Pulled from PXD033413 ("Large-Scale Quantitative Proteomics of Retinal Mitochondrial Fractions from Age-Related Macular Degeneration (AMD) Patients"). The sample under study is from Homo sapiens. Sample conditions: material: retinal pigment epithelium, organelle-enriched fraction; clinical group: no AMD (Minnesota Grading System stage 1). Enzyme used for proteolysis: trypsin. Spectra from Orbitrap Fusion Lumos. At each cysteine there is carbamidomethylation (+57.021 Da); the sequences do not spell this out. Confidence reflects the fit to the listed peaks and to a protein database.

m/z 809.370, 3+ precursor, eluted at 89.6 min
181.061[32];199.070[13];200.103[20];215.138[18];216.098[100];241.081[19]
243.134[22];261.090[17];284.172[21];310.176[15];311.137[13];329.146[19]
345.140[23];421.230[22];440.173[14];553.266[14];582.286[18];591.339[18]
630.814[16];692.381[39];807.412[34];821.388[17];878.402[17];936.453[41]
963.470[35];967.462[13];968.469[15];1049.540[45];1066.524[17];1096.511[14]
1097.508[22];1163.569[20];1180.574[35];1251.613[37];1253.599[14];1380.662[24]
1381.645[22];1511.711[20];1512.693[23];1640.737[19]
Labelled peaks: 284.17 y2, 421.23 y3, 591.34 y5, 692.38 y6, 807.41 y7, 936.45 y8, 1049.54 y9, 1180.57 y10, 1251.61 y11, 1380.66 y12, 1511.71 y13, 1640.74 y14, 216.10 b2, 345.14 b3, 582.29 y10-NH3^2, 199.07 b2-NH3, 200.10 AQ internal, 215.14 LE-CO internal, 243.13 LE internal, 261.09 EM internal, 311.14 EAQ-H2O internal, 329.15 EAQ internal
Matches:
1) SQEEAQLEMEAMLEDTGLHHK, very high
Mods: none | Calculated monoisotopic mass: 2425.0890 Da | Matched intensity: 64% | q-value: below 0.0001 | Protein match: Retinal-specific phospholipid-transporting ATPase ABCA4 (ABCA4, P78363) | Position in protein: 1034-1054 | Protein's organism: Homo sapiens | Order taken from the database: S1-Q2, E4-L7, G17-L18, H20-K21